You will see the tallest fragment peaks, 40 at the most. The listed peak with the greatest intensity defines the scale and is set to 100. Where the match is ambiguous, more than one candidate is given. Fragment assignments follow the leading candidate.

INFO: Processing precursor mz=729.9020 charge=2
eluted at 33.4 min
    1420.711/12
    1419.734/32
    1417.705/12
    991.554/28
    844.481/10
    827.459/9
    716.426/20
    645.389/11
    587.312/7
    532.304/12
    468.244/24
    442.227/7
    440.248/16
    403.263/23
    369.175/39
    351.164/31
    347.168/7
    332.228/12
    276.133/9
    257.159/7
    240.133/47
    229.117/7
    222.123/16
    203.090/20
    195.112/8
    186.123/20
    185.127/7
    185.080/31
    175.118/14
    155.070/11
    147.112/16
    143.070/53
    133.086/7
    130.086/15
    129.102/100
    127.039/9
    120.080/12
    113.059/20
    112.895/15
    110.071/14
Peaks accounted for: 147.112 (y1), 332.228 (y3), 403.263 (y4), 532.304 (y5), 645.389 (y6), 716.426 (y7), 844.481 (y8), 991.554 (y9), 240.133 (b2), 369.175 (b3), 468.244 (b4), 129.102 (y1-H2O), 130.086 (y1-NH3), 827.459 (y8-NH3), 222.123 (b2-H2O), 351.164 (b3-H2O), 440.248 (a4), 185.127 (internal AL), 186.123 (internal GK), 229.117 (internal EV), 257.159 (internal AGK), 276.133 (internal FQ), 347.168 (internal FQA), 442.227 (internal QALE), 120.080 (Imm-F)
Best hit: [Gln->pyro-Glu]-QKEVFQALEAGKK (firm, 99%)
Modifications: cyclisation to pyroglutamate on the N-terminus; Chemical formula: C66H107N17O20; Monoisotopic mass: 1457.7878 Da; Precursor mass error: +1.1 ppm; Source protein: Xin actin-binding repeat-containing protein 1 (Xirp1, O70373); Residues whose order the peaks leave open: Q1-K2, G11-K12

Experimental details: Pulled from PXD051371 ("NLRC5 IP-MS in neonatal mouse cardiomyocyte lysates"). Origin (species): Mus musculus. The proteins were cleaved with trypsin. Instrument: Q Exactive HF, HCD.